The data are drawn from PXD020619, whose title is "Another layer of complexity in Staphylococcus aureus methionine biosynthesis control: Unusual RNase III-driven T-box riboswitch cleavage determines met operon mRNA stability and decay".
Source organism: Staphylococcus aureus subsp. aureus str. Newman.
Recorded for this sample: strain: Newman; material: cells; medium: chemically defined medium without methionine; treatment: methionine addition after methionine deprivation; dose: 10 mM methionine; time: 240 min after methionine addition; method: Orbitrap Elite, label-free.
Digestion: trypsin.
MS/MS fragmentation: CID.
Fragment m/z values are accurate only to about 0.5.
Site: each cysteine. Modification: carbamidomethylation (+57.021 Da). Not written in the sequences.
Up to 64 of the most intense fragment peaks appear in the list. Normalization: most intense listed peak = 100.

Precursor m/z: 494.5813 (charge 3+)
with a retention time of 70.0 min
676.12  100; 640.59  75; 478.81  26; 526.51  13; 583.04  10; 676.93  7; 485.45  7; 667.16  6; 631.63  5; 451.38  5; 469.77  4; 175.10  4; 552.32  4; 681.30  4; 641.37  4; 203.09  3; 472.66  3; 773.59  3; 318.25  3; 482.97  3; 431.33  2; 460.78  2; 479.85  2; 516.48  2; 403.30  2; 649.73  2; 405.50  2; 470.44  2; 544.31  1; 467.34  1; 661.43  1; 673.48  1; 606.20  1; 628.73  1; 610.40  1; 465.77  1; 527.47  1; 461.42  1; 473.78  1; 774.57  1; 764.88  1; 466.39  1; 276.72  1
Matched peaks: y3 (451.38); y4 (552.32); y5 (681.30); y7++ (469.77); y8++ (526.51); y9++ (583.04); y10++ (640.59); y11++ (676.12); b2 (203.09); b3 (318.25); b4 (431.33); y7-H2O++ (460.78)
Putative IDs: {"MADLLEKETFER": "99%"}
PTMs: none
Chemical formula: C64H104N16O22S
Calculated mass: 1480.7232 Da
Bond coverage: 8 of 11
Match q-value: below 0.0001
Observed mass: 1480.722 Da